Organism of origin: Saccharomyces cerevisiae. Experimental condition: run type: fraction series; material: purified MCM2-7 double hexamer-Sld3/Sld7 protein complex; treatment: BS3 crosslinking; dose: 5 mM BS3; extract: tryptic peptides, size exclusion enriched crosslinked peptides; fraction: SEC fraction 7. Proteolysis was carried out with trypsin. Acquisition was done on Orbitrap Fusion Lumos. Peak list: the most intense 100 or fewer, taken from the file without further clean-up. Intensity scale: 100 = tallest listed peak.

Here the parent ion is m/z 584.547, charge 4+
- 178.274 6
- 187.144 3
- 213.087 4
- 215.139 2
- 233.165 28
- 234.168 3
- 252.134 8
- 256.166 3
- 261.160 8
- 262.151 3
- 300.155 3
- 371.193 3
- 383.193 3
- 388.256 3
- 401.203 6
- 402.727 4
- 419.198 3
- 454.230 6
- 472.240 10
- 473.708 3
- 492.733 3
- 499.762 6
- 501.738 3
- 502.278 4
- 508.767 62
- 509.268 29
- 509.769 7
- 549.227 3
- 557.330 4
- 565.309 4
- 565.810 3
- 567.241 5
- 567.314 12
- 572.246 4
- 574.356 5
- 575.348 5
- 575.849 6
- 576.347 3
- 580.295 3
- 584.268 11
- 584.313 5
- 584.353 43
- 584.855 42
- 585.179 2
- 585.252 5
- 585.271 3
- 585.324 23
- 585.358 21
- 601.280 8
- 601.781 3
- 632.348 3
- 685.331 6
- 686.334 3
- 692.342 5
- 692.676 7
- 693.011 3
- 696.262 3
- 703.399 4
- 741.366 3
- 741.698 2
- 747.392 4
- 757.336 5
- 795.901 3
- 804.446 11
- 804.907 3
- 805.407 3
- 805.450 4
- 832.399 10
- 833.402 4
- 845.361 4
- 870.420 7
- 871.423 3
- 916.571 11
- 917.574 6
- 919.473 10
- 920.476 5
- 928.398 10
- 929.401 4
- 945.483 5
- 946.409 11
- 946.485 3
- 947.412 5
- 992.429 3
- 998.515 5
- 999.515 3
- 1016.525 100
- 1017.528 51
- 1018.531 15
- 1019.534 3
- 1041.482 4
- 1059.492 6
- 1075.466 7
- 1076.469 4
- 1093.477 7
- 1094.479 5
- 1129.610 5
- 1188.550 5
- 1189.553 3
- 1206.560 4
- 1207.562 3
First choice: LFTFHADIC(cam)TLPDTEK(cm)QIK
Confidence: fair, 75%
Could also be: none found
Observed mass: 2334.159 Da
Fragment ions: 388.256 (y3), 574.356 (y4), 703.399 (y5), 804.446 (y6), 402.727 (y6++), 919.473 (y7), 1016.525 (y8), 508.767 (y8++), 1129.610 (y9), 565.309 (y9++), 692.342 (y17+++), 741.366 (y18+++), 261.160 (b2), 832.399 (b7), 945.483 (b8), 1206.560 (b10), 557.330 (y4-NH3), 998.515 (y8-H2O), 499.762 (y8-H2O++), 1188.550 (b10-H2O), 233.165 (a2), 580.295 (precursor-NH3++++), 187.144 (int. TL-CO), 213.087 (int. PD), 215.139 (int. TL), 300.155 (int. ADI), 757.336 (int. PDTEK(cm)Q), 234.168 (a2 13C), 509.268 (y8++ 13C), 509.769 (y8++ 13C2), 565.810 (y9++ 13C), 692.676 (y17+++ 13C), 693.011 (y17+++ 13C2), 741.698 (y18+++ 13C), 805.450 (y6 13C), 833.402 (b7 13C), 920.476 (y7 13C), 946.485 (b8 13C), 999.515 (y8-H2O 13C), 1017.528 (y8 13C), 1018.531 (y8 13C2), 1019.534 (y8 13C3), 1189.553 (b10-H2O 13C), 1207.562 (b10 13C)